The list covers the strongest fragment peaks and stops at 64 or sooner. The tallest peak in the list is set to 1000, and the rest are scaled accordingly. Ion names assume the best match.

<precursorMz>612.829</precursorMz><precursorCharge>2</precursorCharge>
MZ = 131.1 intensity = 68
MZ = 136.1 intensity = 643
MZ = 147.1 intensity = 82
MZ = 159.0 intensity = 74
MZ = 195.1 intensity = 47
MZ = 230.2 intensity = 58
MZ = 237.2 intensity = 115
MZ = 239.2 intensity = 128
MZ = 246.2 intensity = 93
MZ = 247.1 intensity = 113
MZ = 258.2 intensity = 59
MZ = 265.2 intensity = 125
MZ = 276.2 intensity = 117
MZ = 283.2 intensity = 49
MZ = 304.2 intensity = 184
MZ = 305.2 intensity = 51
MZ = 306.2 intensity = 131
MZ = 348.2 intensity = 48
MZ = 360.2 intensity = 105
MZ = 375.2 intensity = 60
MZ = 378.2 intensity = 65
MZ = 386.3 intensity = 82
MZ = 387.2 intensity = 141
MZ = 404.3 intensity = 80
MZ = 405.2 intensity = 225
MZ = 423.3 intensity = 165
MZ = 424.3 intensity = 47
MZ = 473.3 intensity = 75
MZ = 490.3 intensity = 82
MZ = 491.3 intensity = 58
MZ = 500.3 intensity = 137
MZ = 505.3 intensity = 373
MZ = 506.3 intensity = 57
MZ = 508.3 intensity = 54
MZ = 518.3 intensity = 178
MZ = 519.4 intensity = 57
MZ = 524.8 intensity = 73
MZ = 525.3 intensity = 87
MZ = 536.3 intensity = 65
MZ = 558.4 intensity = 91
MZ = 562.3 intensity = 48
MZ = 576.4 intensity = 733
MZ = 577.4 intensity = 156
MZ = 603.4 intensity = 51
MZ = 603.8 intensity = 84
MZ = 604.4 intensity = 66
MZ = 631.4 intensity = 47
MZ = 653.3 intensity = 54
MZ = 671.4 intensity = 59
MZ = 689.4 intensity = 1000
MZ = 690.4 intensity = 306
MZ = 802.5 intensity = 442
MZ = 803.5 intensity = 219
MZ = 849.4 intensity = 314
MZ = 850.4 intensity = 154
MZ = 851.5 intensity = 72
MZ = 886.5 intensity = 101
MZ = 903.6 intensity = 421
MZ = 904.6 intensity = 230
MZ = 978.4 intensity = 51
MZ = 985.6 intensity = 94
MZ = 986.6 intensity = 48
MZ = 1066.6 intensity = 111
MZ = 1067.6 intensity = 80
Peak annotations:
  147.1 y1
  276.2 y2
  404.3 y3
  505.3 y4
  576.4 y5
  689.4 y6
  802.5 y7
  903.6 y8
  1066.6 y9
  159.0 b2
  423.3 b4
  536.3 b5
  258.2 y2-H2O
  386.3 y3-H2O
  387.2 y3-NH3
  558.4 y5-H2O
  671.4 y6-H2O
  886.5 y8-NH3
  524.8 y9-H2O^2+
  304.2 b3-H2O
  405.2 b4-H2O
  518.3 b5-H2O
  631.4 b6-H2O
  131.1 a2
  508.3 a5
  603.8 p-H2O^2+
  136.1 Y immonium
  424.3 b4 isotope
  506.3 y4 isotope
  519.4 b5-H2O isotope
  577.4 y5 isotope
  690.4 y6 isotope
  803.5 y7 isotope
  904.6 y8 isotope
  1067.6 y9 isotope
Proposed peptides:
1) GTYTLIATQEK, very strong, 99%
Share of listed intensity explained: 73%; Bonds covered: 9 of 10; From protein: Biofilm-associated protein (Nmar_1399, A9A3N3); Position in protein: 423-433; Stretches of unproven order: G1-T2

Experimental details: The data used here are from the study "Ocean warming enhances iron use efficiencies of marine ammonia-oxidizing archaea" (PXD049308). Sample origin: Nitrosopumilus maritimus SCM1. The sample: strain: SCM1; material: whole cells; medium: trace metal clean medium with 1 mM ammonia. The protease here was trypsin. The instrument used was Orbitrap Fusion. Expect fragment mass errors of up to 0.5 m/z.